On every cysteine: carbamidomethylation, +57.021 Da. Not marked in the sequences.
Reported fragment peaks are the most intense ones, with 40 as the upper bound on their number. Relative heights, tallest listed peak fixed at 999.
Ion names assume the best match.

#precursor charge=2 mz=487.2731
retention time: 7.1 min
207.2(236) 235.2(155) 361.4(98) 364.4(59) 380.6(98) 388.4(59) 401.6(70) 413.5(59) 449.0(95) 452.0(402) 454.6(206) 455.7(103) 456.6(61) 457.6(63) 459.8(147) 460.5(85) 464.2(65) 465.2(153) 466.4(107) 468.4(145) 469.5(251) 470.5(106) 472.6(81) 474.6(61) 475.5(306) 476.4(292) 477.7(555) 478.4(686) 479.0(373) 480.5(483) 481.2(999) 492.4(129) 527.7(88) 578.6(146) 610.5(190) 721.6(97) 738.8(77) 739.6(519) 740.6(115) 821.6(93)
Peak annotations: y5+ at 610.5; y6+ at 739.6; y7++ at 452.0; b2+ at 235.2; b3+ at 364.4; b7+ at 821.6; y6-H2O+ at 721.6; a2+ at 207.2; y3-H2O+ or y6-H2O++ at 361.4; prec-H2O++ at 478.4; y6+ iso1 at 740.6
Sequence: AYEK(+6)PPEK(+6) (confidence 99%)
Formula: C32[13C]12H68N10O14; Calculated mass: 972.5319 Da; Precursor mass error: -0.3 ppm; Cleavages seen: 4 of 7; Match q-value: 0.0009; Organism: Homo sapiens; Observed mass: 972.532 Da; Stretches of unproven order: K4-E7

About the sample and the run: Taxonomy: Homo sapiens. Sample conditions: strain: HCT116; material: cells; treatment: anti-FLAG immunoprecipitation (iChIP of p16INK4A locus). The proteins had been digested by trypsin. Acquisition details: instrument LTQ Orbitrap Velos, fragmentation CID. MS2 resolution: low (0.5 m/z tolerance).